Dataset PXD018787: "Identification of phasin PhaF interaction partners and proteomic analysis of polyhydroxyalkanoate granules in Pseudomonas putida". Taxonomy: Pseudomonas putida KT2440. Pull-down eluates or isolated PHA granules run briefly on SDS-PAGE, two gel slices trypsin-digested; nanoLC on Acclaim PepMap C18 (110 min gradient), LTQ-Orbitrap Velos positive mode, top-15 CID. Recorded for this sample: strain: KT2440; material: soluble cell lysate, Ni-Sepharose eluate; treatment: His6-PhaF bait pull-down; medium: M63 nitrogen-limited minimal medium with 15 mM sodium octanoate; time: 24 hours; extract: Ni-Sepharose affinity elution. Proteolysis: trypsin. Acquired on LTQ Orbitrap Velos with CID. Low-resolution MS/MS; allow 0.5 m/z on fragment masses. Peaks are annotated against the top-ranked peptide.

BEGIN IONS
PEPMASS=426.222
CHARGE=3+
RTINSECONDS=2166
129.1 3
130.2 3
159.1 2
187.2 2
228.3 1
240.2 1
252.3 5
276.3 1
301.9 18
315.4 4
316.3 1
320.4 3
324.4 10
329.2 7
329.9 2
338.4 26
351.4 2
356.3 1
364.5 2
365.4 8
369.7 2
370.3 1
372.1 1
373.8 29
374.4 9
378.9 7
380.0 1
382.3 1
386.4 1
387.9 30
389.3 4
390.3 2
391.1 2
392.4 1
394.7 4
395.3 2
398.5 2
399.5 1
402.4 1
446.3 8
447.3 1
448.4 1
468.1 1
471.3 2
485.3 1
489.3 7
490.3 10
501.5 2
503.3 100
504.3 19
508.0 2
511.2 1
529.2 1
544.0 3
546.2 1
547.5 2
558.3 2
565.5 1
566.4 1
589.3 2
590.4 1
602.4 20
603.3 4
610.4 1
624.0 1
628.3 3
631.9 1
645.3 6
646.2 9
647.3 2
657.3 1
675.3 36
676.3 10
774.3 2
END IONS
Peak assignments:
  503.3 y5
  675.3 b6
  387.9 b7++
  338.4 b6++
  602.4 y6
  504.3 y5 M+1
  301.9 y6++
  676.3 b6 M+1
  446.3 y4
  489.3 b5
  329.2 b6-H2O++
  252.3 y5++
  603.3 y6 M+1
  394.7 y7++
  389.3 y3
  129.1 y1-H2O
  447.3 y4 M+1
Best match: KEGSSWVGGIEK
Probability correct: 0.99
Modified residues: none
Elemental formula: C56H89N15O19
Theoretical neutral mass: 1275.6459 Da
Bond coverage: 5 of 11
From protein: Polyhydroxyalkanoate granule-associated protein GA2 (PP_5007, Q88D21)
Species: Pseudomonas putida
Specificity: one end was not made by the enzyme
Stretches of unproven order: K1-S5, I10-K12